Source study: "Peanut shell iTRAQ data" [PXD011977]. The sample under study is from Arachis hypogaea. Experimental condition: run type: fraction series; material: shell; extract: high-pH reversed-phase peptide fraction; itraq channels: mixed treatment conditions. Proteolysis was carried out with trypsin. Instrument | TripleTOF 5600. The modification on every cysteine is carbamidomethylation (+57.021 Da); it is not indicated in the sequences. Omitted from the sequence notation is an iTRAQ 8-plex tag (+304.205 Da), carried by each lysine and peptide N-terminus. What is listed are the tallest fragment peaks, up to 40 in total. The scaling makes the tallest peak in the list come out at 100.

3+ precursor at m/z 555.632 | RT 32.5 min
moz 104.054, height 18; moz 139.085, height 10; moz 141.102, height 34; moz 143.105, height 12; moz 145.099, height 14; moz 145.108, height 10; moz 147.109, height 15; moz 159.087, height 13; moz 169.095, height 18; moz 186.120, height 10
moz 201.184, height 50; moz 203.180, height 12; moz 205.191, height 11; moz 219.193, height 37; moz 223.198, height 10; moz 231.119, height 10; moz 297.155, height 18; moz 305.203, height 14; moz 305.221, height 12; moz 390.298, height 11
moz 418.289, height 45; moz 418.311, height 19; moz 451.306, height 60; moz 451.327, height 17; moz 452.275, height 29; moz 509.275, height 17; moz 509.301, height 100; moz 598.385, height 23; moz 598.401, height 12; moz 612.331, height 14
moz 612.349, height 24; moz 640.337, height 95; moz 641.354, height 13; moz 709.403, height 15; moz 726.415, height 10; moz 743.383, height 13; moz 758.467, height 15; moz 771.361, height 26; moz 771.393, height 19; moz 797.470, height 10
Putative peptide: FGMMPAQFK
Probability correct: 95%
PTMs: only the fixed ones
Calculated mass: 1663.9040 Da
Intensity explained: 42%
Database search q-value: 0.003
Precursor neutral mass: 1663.874 Da
Peaks accounted for: 104.05 (M immonium), 297.16 (int(PAQ)), 451.33 (y1), 452.28 (b1), 509.30 (b2), 598.39 (y2), 612.35 (a3), 640.34 (b3), 709.40 (y3-NH3), 743.38 (a4), 771.39 (b4), 797.47 (y4)